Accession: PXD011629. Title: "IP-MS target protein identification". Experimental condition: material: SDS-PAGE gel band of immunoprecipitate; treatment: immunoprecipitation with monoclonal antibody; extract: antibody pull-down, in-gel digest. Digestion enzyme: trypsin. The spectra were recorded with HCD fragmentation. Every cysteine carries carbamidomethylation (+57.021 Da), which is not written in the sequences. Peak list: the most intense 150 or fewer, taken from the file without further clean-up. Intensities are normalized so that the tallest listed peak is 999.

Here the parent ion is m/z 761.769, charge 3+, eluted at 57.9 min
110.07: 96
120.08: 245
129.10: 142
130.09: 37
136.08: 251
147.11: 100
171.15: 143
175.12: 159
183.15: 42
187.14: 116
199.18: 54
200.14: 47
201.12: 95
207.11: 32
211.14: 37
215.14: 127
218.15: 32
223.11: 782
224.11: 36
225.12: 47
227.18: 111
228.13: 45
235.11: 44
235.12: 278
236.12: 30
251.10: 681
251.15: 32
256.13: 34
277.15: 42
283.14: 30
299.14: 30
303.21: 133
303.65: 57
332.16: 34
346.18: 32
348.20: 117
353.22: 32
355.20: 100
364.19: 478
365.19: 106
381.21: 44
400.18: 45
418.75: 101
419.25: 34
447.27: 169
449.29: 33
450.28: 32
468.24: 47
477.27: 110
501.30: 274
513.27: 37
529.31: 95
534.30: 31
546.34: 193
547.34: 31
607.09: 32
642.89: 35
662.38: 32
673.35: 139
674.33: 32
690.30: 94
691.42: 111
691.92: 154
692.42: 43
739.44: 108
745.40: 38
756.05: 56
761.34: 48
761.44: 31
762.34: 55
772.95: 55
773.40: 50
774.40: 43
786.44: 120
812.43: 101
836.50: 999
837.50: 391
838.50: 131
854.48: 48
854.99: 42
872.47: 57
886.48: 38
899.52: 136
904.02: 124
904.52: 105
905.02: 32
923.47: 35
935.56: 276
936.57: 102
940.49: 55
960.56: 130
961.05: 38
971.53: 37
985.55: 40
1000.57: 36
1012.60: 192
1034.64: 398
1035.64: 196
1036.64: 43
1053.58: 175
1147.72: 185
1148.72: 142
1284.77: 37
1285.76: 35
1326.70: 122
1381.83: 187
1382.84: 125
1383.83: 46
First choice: SYLLVYYPHIVVPPLPEKR
How sure: firm, 99%
Molecular formula: C112H171N25O26
Theoretical neutral mass: 2282.2827 Da
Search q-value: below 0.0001
Organism: Homo sapiens
Measured neutral mass: 2282.285 Da
Order taken from the database: S1-Y2, P14-L15, P16-E17
Peak annotations:
836.50: y7
223.11: a2
251.10: b2
364.19: b3
1034.64: y9
837.50: y7+i
235.12: int. PH
935.56: y8
136.08: Imm-Y
1035.64: y9+i
546.34: int. PHIVV
1381.83: y12
1147.72: y10
447.27: int. PHIV
175.12: y1
691.92: y12^2+i
1148.72: y10+i
303.21: y2
838.50: y7+2i
960.56: y16^2
1382.84: y12+i
904.02: y15^2
348.20: int. PHI
227.18: int. LL
691.42: y12^2
477.27: b4
739.44: y6
365.19: b3+i
904.52: y15^2+i
936.57: y8+i
418.75: y7^2
355.20: int. PEK
110.07: Imm-H
529.31: y4
772.95: y13^2
199.18: int. LL-CO
854.48: y14^2
1383.83: y12+2i
692.42: y12^2+2i
183.15: int. PL-CO
854.99: y14^2+i
277.15: int. YL
961.05: y16^2+i
211.14: int. PL
1284.77: y11
224.11: a2+i
642.89: y11^2
419.25: y7^2+i
449.29: int. HIVV
346.18: b3-H2O
251.15: int. HI
905.02: y15^2+2i
534.30: int. PPLPE
547.34: int. PHIVV+i
236.12: int. PH+i